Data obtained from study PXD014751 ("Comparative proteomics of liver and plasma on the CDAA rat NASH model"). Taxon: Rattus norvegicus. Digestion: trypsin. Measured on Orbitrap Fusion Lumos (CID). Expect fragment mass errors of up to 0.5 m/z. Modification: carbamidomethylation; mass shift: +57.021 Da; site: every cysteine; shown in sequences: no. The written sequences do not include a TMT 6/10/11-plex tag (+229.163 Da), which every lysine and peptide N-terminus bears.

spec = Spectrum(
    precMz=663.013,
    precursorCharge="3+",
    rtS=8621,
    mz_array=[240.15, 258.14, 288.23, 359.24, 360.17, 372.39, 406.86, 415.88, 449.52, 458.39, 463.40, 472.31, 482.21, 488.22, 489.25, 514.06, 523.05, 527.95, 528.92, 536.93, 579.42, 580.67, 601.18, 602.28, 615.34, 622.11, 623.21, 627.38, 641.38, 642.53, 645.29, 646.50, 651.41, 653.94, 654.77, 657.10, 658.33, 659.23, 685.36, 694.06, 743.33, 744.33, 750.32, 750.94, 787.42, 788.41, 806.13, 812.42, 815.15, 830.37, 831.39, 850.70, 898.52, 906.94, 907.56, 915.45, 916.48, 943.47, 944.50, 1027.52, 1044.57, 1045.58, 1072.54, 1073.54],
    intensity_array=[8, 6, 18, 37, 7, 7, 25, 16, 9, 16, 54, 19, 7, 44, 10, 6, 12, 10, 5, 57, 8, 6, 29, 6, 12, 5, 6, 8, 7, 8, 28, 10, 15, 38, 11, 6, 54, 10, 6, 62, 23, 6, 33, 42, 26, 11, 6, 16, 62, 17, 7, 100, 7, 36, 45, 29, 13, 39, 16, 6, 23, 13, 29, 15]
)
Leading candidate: QEQQSLEQEGLEALR
Confidence in the match: 99%
Bond coverage: 13 of 14
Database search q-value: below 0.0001
Source protein: Secernin-2 (Scrn2, Q6AYR8)
Residues: 379-393
Measured neutral mass: 1986.017 Da
Order not fixed by the main ion series: Q1-E2
Peaks accounted for: y2 (288.23), y3 (359.24), y3 M+1 (360.17), y8(2+) (458.39), y4 (488.22), y4 M+1 (489.25), y9(2+) (523.05), b7-H2O(2+) (527.95), b7(2+) (536.93), y10(2+) (579.42), b8(2+) or y5 (601.18), b3 (615.34), y6-NH3 (641.38), y6 (658.33), y6 M+1 (659.23), b10(2+) (694.06), b4 (743.33), b4 M+1 (744.33), b11(2+) (750.32), y13(2+) (750.94), y7 (787.42), y7 M+1 (788.41), b5-H2O (812.42), b12(2+) or y14(2+) (815.15), b5 (830.37), b5 M+1 (831.39), b13(2+) (850.70), b14(2+) (906.94), y8 (915.45), y8 M+1 (916.48), b6 (943.47), b6 M+1 (944.50), y9-NH3 (1027.52), y9 (1044.57), y9 M+1 (1045.58), b7 (1072.54), b7 M+1 (1073.54)